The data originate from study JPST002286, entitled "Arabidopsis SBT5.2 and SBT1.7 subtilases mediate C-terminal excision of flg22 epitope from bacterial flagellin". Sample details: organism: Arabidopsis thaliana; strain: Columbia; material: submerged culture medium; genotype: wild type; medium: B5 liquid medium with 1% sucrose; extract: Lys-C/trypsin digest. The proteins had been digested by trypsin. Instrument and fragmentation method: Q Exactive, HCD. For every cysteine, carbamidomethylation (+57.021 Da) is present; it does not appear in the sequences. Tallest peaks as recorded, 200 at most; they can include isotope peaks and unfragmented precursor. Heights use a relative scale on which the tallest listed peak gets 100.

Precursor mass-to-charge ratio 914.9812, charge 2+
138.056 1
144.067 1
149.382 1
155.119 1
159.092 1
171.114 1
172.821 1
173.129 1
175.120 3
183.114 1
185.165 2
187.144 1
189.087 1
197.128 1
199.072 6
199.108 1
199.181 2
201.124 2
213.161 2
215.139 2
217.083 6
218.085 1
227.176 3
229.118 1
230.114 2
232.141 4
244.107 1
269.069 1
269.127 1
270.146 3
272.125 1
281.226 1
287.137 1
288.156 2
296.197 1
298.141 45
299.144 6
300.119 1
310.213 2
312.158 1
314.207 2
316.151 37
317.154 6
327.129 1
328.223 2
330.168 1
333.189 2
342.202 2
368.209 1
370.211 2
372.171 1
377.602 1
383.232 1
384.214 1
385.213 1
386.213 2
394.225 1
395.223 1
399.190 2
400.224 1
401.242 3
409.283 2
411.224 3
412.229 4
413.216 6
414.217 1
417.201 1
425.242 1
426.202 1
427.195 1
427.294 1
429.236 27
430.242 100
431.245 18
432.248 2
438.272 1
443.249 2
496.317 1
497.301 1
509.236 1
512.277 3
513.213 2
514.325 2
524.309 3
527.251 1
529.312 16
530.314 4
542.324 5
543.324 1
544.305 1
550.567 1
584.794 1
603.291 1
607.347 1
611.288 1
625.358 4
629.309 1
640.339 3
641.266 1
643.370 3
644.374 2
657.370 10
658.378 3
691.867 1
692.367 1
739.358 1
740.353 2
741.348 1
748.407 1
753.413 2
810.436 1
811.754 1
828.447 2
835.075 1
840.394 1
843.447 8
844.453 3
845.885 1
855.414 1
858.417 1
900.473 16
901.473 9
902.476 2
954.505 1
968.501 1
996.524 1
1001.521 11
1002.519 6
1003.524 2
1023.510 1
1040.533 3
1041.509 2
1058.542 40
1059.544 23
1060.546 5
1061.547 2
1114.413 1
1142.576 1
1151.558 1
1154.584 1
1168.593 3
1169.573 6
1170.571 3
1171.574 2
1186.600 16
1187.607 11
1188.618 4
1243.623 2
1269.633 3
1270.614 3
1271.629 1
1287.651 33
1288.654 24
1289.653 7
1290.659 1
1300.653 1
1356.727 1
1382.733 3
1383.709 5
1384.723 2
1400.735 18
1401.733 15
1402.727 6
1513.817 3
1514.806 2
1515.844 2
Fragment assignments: 175.120 = y1, 232.141 = y2, 333.189 = y3, 430.242 = y4, 529.312 = y5, 657.370 = y6, 843.447 = y7, 900.473 = y8, 1001.521 = y9, 1058.542 = y10, 1186.600 = y11, 1287.651 = y12, 1400.735 = y13, 1513.817 = y14, 217.083 = b2, 316.151 = b3, 429.236 = b4, 542.324 = b5, 643.370 = b6, 828.447 = b8, 1300.653 = b12, 412.229 = y4-H2O, 413.216 = y4-NH3, 640.339 = y6-NH3, 1040.533 = y10-H2O, 1041.509 = y10-NH3, 1168.593 = y11-H2O, 1169.573 = y11-NH3, 584.794 = y11-H2O²⁺, 1269.633 = y12-H2O, 1270.614 = y12-NH3, 1382.733 = y13-H2O, 1383.709 = y13-NH3, 691.867 = y13-H2O²⁺, 748.407 = y14-H2O²⁺, 199.072 = b2-H2O, 298.141 = b3-H2O, 411.224 = b4-H2O, 524.309 = b5-H2O, 625.358 = b6-H2O, 753.413 = b7-H2O, 810.436 = b8-H2O, 968.501 = b10-H2O, 1154.584 = b11-H2O, 189.087 = a2, 288.156 = a3, 401.242 = a4, 514.325 = a5, 171.114 = int(PT-CO), 173.129 = int(TV-CO), 183.114 = int(TV-H2O), 185.165 = int(VI-CO), 187.144 = int(LT-CO), 197.128 = int(VP), 199.108 = int(PT), 199.181 = int(IL-CO), 201.124 = int(TV), 213.161 = int(VI), 215.139 = int(LT), 227.176 = int(IL), 230.114 = int(TQ), 244.107 = int(GW), 269.127 = int(TQG-H2O), 287.137 = int(TQG), 296.197 = int(TVI-H2O), 310.213 = int(ILT-H2O), 314.207 = int(TVI), 328.223 = int(ILT), 372.171 = int(GWQ), 400.224 = int(LTQG), 414.217 = int(WQV), 427.294 = int(TVIL), 159.092 = Imm-W, 218.085 = b2 iso1, 299.144 = b3-H2O iso1, 317.154 = b3 iso1, 431.245 = y4 iso1, 432.248 = y4 iso2, 530.314 = y5 iso1, 543.324 = b5 iso1, 644.374 = b6 iso1, 658.378 = y6 iso1, 692.367 = y13-H2O²⁺ iso1, 844.453 = y7 iso1, 901.473 = y8 iso1, 902.476 = y8 iso2, 1002.519 = y9 iso1, 1003.524 = y9 iso2, 1059.544 = y10 iso1, 1060.546 = y10 iso2, 1061.547 = y10 iso3, 1170.571 = y11-NH3 iso1, 1171.574 = y11-NH3 iso2, 1187.607 = y11 iso1, 1188.618 = y11 iso2, 1288.654 = y12 iso1, 1289.653 = y12 iso2, 1290.659 = y12 iso3, 1384.723 = y13-NH3 iso1, 1401.733 = y13 iso1, 1402.727 = y13 iso2
Putative peptide: DTVILTQGTGWQVPTGR, 99%
PTMs: none
Chemical formula: C80H129N23O26
Theoretical neutral mass: 1827.9479 Da
Bonds covered: 15 of 16
Stretches of unproven order: D1-T2